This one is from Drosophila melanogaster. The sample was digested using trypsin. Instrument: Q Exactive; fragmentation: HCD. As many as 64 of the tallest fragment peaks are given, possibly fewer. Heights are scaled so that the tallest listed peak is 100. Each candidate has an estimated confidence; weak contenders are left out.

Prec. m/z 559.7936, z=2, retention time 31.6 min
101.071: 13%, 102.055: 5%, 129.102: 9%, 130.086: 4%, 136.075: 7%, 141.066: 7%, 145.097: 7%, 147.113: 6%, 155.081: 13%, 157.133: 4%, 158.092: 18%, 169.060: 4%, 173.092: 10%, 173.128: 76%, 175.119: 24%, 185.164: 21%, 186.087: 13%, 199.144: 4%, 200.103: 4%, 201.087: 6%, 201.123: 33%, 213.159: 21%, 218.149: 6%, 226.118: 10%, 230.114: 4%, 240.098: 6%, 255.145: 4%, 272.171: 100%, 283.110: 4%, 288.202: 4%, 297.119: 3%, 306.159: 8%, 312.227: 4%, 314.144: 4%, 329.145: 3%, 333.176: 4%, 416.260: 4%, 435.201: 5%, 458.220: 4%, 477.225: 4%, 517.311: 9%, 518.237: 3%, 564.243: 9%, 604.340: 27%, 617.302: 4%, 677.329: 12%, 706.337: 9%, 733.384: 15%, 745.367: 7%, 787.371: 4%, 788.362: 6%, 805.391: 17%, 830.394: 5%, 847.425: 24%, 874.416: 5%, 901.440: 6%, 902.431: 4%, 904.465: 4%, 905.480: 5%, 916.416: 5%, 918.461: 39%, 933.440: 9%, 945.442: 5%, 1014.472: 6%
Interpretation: SLANESTQLR
Match confidence: 99%
Mods: none
Elemental formula: C45H79N15O18
Precursor mass error: -0.1 ppm
Matched intensity: 42%
Cleavages seen: 8 of 9
Protein's organism: Drosophila melanogaster
Order not shown by the fragments: S1-L2
Fragment matches: 101.07 is immonium Q | 102.06 is immonium E | 158.09 is y1-NH3 | 173.13 is a2 | 175.12 is y1 | 201.12 is b2 | 288.20 is y2 | 416.26 is y3 | 517.31 is y4 | 604.34 is y5 | 733.38 is y6 | 830.39 is y7-NH3 | 847.43 is y7 | 901.44 is y8-NH3 | 918.46 is y8